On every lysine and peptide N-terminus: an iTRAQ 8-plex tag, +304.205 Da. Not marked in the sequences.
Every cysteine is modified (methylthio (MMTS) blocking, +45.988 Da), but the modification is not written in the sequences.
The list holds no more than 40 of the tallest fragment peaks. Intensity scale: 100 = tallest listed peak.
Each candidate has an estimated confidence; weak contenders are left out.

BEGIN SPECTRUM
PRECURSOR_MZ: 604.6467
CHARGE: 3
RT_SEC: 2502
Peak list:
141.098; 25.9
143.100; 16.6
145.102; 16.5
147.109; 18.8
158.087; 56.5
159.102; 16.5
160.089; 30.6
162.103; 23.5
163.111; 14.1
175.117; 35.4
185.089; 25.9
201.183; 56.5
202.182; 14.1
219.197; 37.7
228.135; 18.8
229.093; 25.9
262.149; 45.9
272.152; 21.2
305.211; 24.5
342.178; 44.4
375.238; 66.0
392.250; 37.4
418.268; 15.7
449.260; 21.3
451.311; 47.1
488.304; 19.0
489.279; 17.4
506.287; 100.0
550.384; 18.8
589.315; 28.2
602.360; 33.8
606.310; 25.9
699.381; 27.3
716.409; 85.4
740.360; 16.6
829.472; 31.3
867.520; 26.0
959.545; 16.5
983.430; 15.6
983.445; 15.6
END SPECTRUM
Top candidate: SGGM[+15.9949]SNELNNIISR
Posterior probability: 99%
Formula: C66[13C]7H126N23[15N]O27S
Monoisotopic mass: 1810.9150 Da
Error: +1.8 ppm
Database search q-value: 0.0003
Species: Homo sapiens
Observed mass: 1810.918 Da
Order not shown by the fragments: M4-S5, N6-E7, N10-I11
Fragment annotation: y1 175.117 | y2 262.149 | tag ion 305.211 | internal-LNN 342.178 | y3 375.238 | b1 392.250 | b2 449.260 | b3 506.287 | y5 602.360 | y6-NH3 699.381 | y6 716.409 | b5 740.360 | b7 983.445

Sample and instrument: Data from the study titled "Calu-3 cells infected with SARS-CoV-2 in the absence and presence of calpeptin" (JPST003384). Biological source: Homo sapiens. Sample conditions: strain: Calu-3; material: cells. Digested with trypsin. Run on TripleTOF 5600.